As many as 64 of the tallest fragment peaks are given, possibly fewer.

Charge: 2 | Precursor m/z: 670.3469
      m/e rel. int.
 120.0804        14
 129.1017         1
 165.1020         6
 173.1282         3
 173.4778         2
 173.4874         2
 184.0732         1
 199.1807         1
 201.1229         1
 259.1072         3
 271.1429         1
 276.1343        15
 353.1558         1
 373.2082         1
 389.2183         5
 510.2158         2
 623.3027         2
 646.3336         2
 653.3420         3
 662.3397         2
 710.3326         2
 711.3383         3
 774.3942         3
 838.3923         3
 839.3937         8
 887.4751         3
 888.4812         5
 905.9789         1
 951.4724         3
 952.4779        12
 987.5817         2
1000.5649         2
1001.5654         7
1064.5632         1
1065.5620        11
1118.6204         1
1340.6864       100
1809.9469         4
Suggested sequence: FQIIQSIRM[+15.9949]GM - 0.95
Elemental formula: C58H98N16O16S2
Calculated monoisotopic mass: 1338.6788 Da
Mass error: +0.3 ppm
Matched intensity: 24%
Bond coverage: 6 of 10
Neutral mass: 1338.679 Da
Assigned peaks: immonium F 120.0804; b2-17 259.1072; b2 276.1343; b3 389.2183; y4 510.2158; y5 623.3027; y6-64 646.3336; y6 710.3326; y7-64 774.3942; y7 838.3923; y8-64 887.4751; y8 951.4724; y9-64 1000.5649; y9 1064.5632

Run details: Species sampled: Homo sapiens. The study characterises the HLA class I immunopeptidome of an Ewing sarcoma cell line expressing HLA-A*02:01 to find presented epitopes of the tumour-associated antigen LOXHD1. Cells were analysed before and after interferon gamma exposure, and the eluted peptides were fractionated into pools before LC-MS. Conditions of this sample: run type: fraction series; strain: SK-N-MC expressing HLA-A*02:01; material: cells; health: Ewing sarcoma; treatment: untreated; extract: HLA class I peptides (bb7.2 immunoprecipitation); fraction: 3. The workflow contained no protease digestion step. Data acquired on Orbitrap Fusion.